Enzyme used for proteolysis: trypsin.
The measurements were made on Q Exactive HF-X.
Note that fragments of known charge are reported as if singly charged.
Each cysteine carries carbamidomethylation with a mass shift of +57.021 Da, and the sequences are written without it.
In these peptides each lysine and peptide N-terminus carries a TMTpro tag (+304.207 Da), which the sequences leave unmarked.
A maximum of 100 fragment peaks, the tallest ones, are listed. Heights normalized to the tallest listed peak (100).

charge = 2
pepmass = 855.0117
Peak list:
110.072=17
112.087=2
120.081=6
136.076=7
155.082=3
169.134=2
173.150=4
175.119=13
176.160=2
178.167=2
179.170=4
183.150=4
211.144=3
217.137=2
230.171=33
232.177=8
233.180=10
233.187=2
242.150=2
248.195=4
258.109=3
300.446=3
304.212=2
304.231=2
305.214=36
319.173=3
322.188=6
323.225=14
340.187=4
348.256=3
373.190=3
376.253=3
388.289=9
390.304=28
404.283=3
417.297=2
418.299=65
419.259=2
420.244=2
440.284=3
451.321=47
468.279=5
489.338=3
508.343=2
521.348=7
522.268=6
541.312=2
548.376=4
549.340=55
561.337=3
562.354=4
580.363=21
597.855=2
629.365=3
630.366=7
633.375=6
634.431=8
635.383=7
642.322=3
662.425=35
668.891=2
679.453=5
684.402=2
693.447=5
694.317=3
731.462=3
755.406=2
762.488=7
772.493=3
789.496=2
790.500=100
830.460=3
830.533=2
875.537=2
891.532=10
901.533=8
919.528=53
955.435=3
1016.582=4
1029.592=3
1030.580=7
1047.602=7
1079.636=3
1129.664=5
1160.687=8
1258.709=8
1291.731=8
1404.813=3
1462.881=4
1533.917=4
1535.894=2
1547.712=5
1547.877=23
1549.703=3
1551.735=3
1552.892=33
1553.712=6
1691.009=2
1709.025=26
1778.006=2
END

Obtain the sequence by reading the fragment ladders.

Converting the precursor at m/z 855.0117 (2+) to neutral mass gives 1708.009 Da.

y series, C-terminal end first, starting from the mass of water plus a proton (19.018):
y1 451.321: +432.303 = K(+304.21)
y2 580.363: +129.042 = E
y3 693.447: +113.084 = L/I
y4 790.500: +97.053 = P
y6 1047.602: +257.102 = a gap, perhaps A + W, or C(+57.02) + P, or E + Q
y7 1160.687: +113.085 = L/I
y8 1291.731: +131.044 = M
Last y ion to whole peptide (MH+): 417.29 = L/I with the terminal +304.21

From a start of one proton (1.007), the b ions read from the N-terminal end:
b1 418.299: +417.292 = L/I with the terminal +304.21
b2 549.340: +131.041 = M
b3 662.425: +113.085 = L/I
b5 919.528: +257.103 = a gap, perhaps A + W, or C(+57.02) + P, or E + Q
b6 1016.582: +97.054 = P
b7 1129.664: +113.082 = L/I
b8 1258.709: +129.045 = E
What is left from the last b ion to MH+ less water: 432.30 = K(+304.21)

The steps fix LML{257.103}PLEK, where a mass stands for residues that they leave open. L is written for L/I.

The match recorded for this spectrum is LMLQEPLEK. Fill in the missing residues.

Gap 257.103 -> QE (257.101)
Calculated mass 1708.009 Da; observed 1708.009 Da.

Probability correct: 0.99
Fragment assignments:
y1 +K 451.321
y2 +E 580.363
y3 +L 693.447
y4 +P 790.500
y6 +QE 1047.602
y7 +L 1160.687
y8 +M 1291.731
b1 +L 418.299
b2 +M 549.340
b3 +L 662.425
b5 +QE 919.528
b6 +P 1016.582
b7 +L 1129.664
b8 +E 1258.709
y2-H2O 562.354
y4-H2O 772.493
y5-H2O 901.533
y6-H2O 1029.592
y6-NH3 1030.580
a1 390.304
a2 521.348
a3 634.431
a5 891.532
prec 1709.025
internal-PL-CO 183.150
internal-PL 211.144
internal-LQ 242.150
internal-QE 258.109
internal-EPL 340.187
internal-MLQ 373.190
intact tag 305.214